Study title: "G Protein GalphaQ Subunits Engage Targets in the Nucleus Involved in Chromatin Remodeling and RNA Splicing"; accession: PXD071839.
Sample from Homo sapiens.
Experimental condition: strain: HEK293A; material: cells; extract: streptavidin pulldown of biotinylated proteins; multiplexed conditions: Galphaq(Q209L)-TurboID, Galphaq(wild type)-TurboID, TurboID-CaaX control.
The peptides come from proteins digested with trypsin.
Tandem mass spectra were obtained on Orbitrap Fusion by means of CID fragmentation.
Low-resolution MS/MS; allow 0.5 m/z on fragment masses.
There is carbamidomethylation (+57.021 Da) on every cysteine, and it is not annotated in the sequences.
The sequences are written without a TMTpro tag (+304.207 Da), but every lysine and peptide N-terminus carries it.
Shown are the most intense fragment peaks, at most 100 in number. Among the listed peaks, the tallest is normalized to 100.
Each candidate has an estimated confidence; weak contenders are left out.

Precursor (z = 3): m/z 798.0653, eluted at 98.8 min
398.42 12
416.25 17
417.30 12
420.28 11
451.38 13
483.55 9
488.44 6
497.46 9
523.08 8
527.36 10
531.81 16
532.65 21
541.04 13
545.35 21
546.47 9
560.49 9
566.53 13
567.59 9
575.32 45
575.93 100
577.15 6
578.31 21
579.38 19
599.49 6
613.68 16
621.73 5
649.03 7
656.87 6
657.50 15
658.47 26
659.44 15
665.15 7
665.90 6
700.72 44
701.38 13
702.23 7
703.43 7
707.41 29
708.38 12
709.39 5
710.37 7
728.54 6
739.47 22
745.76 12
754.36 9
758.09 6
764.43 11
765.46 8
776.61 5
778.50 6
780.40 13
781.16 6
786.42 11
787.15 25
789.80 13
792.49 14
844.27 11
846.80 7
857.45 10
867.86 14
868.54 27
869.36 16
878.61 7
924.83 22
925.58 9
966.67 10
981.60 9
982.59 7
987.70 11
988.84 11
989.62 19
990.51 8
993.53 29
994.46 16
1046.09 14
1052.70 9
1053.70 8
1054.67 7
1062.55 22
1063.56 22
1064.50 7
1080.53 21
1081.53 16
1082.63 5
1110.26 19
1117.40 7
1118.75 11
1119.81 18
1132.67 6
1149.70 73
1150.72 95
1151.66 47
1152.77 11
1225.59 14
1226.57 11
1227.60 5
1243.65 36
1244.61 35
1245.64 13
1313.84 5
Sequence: DSAEGNDSYPSGIHLELQR 99%
Chemical formula: C95[13C]7H159N27[15N]2O37
Theoretical neutral mass: 2391.1627 Da
Intensity explained: 36%
Cleavages seen: 12 of 18
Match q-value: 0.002
From protein: Sulfate transporter (SLC26A2, P50443)
Protein's organism: Homo sapiens
Measured neutral mass: 2391.174 Da
Residues whose order the peaks leave open: S2-A3, S11-H14, L17-R19
Peak labels:
416.25	y3
420.28	b1
545.35	y4
546.47	y4 13C
575.32	y10++
578.31	b3
656.87	y11++
658.47	y5
700.72	y12++
707.41	b4
708.38	b4 13C
758.09	y13++
764.43	b5
778.50	y6-NH3
867.86	b14++
878.61	b6
993.53	b7
994.46	b7 13C
1052.70	y9
1062.55	b8-H2O
1080.53	b8
1081.53	b8 13C
1132.67	y10-NH3
1149.70	y10
1225.59	b9-H2O
1226.57	b9-H2O 13C
1243.65	b9
1244.61	b9 13C